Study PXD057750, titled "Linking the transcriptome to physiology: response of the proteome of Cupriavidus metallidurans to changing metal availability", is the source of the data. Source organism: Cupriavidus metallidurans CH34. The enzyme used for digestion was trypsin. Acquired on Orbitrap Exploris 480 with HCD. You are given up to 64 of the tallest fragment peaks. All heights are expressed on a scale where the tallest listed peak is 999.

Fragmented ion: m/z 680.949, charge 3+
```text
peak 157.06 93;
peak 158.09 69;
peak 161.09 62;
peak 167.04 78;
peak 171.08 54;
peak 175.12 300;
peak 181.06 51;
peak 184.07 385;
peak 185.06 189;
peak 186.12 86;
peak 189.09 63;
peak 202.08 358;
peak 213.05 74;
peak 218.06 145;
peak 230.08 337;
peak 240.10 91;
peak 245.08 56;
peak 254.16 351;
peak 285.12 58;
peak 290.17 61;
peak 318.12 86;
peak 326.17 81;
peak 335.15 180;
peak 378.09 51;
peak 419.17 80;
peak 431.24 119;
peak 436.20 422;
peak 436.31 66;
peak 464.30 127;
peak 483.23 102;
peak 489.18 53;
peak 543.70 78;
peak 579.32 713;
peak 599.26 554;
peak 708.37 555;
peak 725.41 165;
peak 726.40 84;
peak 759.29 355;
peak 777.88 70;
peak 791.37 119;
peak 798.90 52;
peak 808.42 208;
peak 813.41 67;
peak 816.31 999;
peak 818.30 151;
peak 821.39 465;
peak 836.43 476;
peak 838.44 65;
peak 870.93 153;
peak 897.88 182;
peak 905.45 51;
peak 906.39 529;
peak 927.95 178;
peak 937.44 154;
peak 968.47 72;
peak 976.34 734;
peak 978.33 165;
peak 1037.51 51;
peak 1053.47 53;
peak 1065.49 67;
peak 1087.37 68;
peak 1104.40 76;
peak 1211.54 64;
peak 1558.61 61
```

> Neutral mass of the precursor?
2039.825 Da [(m/z − 1.00728) × 3].

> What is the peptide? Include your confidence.
  NDPRPLDEQC[Carbamidomethyl]GC[Carbamidomethyl]YTC[Carbamidomethyl]R	99%

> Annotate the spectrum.
y6 at 816.31 | y7 at 976.34 | internal PRPLD at 579.32 | internal PRPLDE at 708.37 | y4 at 599.26 | y14++ at 906.39 | y3 at 436.20 | a2 at 202.08 | y5 at 759.29 | internal PR at 254.16 | b2 at 230.08 | y1 at 175.12 | y14-NH3++ at 897.88 | y2 at 335.15 | b8 at 937.44 | internal C[Carbamidomethyl]G at 218.06 | internal PRPL at 464.30 | b7-NH3 at 791.37 | b4 at 483.23 | y2-NH3 at 318.12 | internal PLD at 326.17 | y3-NH3 at 419.17 | y8-H2O++ at 543.70 | y8 at 1104.40 | b2-NH3 at 213.05 | y1-NH3 at 158.09 | y8-NH3 at 1087.37 | b9 at 1065.49 | y12 at 1558.61 | internal DE at 245.08

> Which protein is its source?
Queuine tRNA-ribosyltransferase (tgt, Q1LJ59), residues 299 to 314.